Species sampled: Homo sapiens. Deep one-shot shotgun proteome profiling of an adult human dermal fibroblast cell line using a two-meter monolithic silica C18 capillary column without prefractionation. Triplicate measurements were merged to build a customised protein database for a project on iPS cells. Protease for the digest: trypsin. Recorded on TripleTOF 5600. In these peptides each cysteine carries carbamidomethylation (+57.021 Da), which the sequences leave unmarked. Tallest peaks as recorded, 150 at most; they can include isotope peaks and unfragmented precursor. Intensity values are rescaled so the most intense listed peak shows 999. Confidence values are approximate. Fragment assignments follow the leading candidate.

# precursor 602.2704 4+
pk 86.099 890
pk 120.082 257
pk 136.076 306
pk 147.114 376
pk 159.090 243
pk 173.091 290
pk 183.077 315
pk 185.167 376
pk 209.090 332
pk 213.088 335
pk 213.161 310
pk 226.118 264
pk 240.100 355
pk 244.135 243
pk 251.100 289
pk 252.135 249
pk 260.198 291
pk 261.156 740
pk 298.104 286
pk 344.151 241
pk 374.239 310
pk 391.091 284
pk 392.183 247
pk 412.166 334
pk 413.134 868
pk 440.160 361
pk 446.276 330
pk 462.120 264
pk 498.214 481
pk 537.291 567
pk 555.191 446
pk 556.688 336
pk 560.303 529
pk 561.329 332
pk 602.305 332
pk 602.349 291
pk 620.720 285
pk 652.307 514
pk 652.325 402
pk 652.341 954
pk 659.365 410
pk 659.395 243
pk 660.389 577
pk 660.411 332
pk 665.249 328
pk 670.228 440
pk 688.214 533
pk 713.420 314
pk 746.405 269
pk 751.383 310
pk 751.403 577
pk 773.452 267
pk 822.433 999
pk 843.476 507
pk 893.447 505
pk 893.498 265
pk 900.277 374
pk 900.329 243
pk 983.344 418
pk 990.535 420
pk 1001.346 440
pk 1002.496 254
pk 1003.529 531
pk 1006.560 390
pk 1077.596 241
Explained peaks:
147.114	y1 +K
261.156	y2 +N
374.239	y3 +I
652.325	y5 +DY
751.403	y6 +V
822.433	y7 +A
1006.560	y9 +LA
1077.596	y10 +A
688.214	b6
1001.346	b9 +PDT
209.090	b2-H2O
440.160	b4-H2O
555.191	b5-H2O
983.344	b9-H2O
391.091	int(CDD)
392.183	int(DYI)
86.099	imm. L/I
136.076	imm. Y
Proposed sequence: EPACDDPDTEQAALAAVDYINK, highly likely, 90%
Precursor mass error: -7.0 ppm; Intensity explained: 32%; Cleavages seen: 10 of 21; Protein match: Alpha-2-HS-glycoprotein (AHSG, P12763); Taxon: Bos taurus; Order not fixed by the main ion series: E1-D6, P7-T9, E10-A12, L14-A15, D18-Y19